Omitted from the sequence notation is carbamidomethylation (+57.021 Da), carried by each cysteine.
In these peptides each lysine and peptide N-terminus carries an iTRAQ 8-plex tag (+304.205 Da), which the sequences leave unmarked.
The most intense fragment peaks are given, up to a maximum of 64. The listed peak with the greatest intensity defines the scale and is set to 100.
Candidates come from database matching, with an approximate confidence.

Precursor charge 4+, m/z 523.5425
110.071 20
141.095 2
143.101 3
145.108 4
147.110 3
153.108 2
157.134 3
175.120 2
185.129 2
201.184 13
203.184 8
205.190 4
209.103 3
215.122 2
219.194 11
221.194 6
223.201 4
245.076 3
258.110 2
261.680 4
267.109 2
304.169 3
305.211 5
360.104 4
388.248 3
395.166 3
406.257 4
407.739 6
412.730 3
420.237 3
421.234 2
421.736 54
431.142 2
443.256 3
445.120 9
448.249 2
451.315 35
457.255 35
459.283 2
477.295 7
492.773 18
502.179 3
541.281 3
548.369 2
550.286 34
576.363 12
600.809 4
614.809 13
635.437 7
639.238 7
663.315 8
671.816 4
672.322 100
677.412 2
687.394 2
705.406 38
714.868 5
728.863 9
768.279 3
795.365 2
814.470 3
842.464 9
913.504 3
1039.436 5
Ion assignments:
451.32 y1 +K
261.68 y2^2 +A
635.44 y3 +L
406.26 b1 +T
477.30 b2 +A
576.36 b3 +V
705.41 b4 +E
842.46 b5 +H
421.74 b5^2
913.50 b6 +A
457.26 b6^2
492.77 b7^2 +A
550.29 b8^2 +D
614.81 b9^2 +E
672.32 b10^2 +D
728.86 b11^2 +I
459.28 b2-H2O
687.39 b4-H2O
412.73 b5-H2O^2
448.25 b6-H2O^2
541.28 b8-H2O^2
663.32 b10-H2O^2
548.37 a3
677.41 a4
814.47 a5
157.13 internal LA-CO
185.13 internal LA
209.10 internal HA
245.08 internal DE
258.11 internal AAD
267.11 internal EH
360.10 internal DED
395.17 internal HAAD
431.14 internal ADED
110.07 imm(H)
305.21 intact tag
Possible identities:
- TAVEHAADEDILAK (confidence 99%)
Modifications: only the fixed ones | Monoisotopic mass: 2090.1469 Da | Mass error: -2.9 ppm | Matched intensity: 79% | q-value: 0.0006 | Source protein: Lipopolysaccharide-responsive and beige-like anchor protein (Lrba, A0A0G2JYR4) | Neutral mass: 2090.141 Da | Stretches of unproven order: none

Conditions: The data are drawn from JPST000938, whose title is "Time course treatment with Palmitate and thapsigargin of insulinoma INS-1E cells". The sample comes from Rattus rattus. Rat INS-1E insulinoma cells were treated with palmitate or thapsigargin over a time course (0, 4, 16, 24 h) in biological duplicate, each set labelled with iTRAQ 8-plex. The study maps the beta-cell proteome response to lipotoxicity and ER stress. Enzyme used for proteolysis: trypsin. The instrument in this experiment was LTQ Orbitrap Velos; ions were fragmented by HCD.